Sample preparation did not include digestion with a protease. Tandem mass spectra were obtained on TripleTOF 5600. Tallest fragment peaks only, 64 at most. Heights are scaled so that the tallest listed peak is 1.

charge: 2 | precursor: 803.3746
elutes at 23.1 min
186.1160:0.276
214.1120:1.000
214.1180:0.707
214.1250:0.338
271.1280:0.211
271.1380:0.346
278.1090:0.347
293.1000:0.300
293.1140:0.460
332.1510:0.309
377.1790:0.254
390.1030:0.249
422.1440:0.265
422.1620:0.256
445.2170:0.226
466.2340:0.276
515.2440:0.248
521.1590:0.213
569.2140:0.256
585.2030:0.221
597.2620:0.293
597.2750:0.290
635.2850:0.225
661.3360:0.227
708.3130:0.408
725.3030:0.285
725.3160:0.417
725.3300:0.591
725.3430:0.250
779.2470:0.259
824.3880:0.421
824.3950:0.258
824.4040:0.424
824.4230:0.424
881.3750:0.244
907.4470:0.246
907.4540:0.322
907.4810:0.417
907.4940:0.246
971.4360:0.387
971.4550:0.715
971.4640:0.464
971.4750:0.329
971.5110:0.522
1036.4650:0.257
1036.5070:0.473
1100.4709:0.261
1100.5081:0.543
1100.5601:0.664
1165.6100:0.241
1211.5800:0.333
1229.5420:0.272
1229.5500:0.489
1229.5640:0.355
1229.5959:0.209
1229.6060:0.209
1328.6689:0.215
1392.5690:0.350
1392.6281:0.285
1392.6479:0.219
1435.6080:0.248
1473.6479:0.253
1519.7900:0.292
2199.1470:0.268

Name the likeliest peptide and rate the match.
VNYEEFVQMM(+15.99)TAK (prob. 95%)

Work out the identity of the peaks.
{"466.2340": "y4", "597.2750": "y5", "725.3300": "y6", "824.4040": "y7", "971.4640": "y8", "1100.5081": "y9", "1229.5500": "y10", "1392.6281": "y11", "214.1180": "b2", "377.1790": "b3", "635.2850": "b5", "881.3750": "b7", "661.3360": "y6-CH4SO", "708.3130": "y6-NH3", "1036.5070": "y9-CH4SO", "569.2140": "int YEEF"}